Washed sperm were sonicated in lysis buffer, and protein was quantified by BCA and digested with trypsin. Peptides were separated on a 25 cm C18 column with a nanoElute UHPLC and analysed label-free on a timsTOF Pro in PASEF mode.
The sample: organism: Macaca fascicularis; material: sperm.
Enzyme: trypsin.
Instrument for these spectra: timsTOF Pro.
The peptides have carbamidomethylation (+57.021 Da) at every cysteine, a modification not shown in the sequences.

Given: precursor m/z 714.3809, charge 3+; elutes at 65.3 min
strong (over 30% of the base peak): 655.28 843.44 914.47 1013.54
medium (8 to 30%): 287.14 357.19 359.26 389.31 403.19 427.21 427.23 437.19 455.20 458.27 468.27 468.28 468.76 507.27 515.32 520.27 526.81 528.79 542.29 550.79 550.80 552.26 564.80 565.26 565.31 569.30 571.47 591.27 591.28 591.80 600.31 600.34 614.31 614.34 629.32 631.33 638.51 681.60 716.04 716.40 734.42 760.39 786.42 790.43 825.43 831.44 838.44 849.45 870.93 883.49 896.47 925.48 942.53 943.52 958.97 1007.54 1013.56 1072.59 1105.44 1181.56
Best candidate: YKPLEPTLWVAEPIDELK - highly likely, 90%
Mods: none; Mass error: -11.5 ppm; Share of listed intensity explained: 31%; Bond coverage: 6 of 17; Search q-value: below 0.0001; Stretches of unproven order: Y1-K2, P3-E5, P6-L8, E12-K18
Annotated peaks: y7 = 843.44, y8 = 914.47, y9 = 1013.56, y9++ = 507.27, y10++ = 600.31, y16++ = 925.48, b5 = 631.33, b8 = 942.53, b9++ = 564.80, b10++ = 614.34, y7-H2O = 825.43, y8-H2O = 896.47, y10-NH3++ = 591.80, b5-NH3 = 614.31, int. KPLE = 468.28